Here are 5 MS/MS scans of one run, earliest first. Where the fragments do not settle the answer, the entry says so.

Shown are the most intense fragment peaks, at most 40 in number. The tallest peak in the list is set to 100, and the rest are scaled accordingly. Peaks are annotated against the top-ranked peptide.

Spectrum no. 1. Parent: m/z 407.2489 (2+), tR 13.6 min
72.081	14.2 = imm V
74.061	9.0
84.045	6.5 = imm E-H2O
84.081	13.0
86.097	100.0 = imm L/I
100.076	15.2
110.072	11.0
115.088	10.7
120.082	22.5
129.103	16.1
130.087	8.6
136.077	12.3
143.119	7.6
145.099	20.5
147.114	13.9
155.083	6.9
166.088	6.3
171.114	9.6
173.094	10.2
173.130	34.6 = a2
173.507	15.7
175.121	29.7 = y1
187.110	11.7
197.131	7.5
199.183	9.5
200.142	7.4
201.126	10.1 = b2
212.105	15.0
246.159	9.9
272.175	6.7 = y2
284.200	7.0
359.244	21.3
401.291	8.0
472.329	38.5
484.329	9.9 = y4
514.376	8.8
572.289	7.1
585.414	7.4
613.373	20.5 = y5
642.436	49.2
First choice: SLEVIPR (about even, 45%) or something unlisted (about even, 55%)

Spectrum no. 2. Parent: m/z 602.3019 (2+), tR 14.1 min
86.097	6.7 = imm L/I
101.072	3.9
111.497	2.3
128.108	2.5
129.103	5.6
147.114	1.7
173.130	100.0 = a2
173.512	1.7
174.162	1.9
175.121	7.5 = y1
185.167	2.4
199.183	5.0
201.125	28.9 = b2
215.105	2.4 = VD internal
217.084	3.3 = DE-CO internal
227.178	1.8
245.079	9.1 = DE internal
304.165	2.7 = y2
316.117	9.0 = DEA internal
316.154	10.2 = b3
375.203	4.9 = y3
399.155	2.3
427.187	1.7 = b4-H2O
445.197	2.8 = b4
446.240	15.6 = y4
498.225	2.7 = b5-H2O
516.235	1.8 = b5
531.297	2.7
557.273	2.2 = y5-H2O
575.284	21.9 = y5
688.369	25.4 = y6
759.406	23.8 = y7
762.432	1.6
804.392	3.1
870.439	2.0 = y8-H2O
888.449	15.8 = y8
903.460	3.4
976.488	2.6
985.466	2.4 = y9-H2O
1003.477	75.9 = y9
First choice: TVDEALEAAER (almost certain, 99%)
Share of listed intensity explained: 89% | Order not shown by the fragments: T1-V2

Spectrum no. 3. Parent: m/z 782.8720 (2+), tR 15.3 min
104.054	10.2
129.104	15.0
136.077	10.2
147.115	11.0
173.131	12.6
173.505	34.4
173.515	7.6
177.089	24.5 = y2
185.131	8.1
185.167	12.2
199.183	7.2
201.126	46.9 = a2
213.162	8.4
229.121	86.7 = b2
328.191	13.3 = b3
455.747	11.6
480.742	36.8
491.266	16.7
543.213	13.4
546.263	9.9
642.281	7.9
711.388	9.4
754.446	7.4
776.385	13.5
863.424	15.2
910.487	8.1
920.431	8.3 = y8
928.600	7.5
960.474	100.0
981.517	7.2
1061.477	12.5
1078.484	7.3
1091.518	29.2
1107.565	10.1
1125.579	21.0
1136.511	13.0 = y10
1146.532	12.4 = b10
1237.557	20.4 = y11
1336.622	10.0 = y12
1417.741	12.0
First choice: VEVTSEDEKELESA (highly likely, 90%)
Share of listed intensity explained: 32% | Order not shown by the fragments: V1-E2, S5-E6, D7-E10, L11-E12, S13-A14

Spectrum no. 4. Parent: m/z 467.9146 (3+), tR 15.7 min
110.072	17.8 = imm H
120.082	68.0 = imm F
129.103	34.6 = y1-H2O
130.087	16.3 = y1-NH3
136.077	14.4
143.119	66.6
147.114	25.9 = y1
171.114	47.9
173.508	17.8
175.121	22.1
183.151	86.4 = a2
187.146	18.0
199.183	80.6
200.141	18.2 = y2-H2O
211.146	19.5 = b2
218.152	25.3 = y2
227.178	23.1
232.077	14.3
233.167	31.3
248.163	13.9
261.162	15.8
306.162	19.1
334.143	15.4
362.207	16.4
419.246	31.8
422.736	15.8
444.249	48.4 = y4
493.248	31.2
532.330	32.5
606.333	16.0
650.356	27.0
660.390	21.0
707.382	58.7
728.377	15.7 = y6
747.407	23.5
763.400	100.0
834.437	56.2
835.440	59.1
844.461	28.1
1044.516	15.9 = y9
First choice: PIFSTQFHPEAK (almost certain, 99%)
Share of listed intensity explained: 30% | Order not shown by the fragments: P1-I2, S4-Q6, F7-H8, P9-E10

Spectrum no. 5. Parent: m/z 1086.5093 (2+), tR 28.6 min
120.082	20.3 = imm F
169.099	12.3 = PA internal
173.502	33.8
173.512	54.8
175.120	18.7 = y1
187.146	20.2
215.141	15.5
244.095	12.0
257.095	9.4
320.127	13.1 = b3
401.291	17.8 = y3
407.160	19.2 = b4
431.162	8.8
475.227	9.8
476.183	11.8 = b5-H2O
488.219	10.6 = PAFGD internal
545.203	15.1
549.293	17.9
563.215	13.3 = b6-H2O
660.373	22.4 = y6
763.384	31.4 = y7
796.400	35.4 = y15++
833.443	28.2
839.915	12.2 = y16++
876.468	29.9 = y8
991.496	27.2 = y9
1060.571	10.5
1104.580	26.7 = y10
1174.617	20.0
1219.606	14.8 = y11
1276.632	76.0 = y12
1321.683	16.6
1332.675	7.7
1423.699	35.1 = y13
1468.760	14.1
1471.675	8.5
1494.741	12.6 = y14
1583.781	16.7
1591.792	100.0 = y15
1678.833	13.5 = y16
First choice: FGDSSSPAFGDLDLCGSDLIR (almost certain, 99%)
Share of listed intensity explained: 64% | Order not shown by the fragments: F1-D3, G16-D18

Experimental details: Species of origin: Saccharomyces cerevisiae. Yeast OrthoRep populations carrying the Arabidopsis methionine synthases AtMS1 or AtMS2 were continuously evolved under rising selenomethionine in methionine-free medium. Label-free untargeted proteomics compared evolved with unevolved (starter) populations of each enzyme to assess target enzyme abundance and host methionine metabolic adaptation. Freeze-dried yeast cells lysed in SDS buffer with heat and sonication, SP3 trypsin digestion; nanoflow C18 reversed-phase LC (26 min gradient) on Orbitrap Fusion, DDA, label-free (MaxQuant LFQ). The sample: method: nano C18 LC, Orbitrap Fusion DDA, label-free. Cleaved with trypsin. The method of fragmentation was HCD.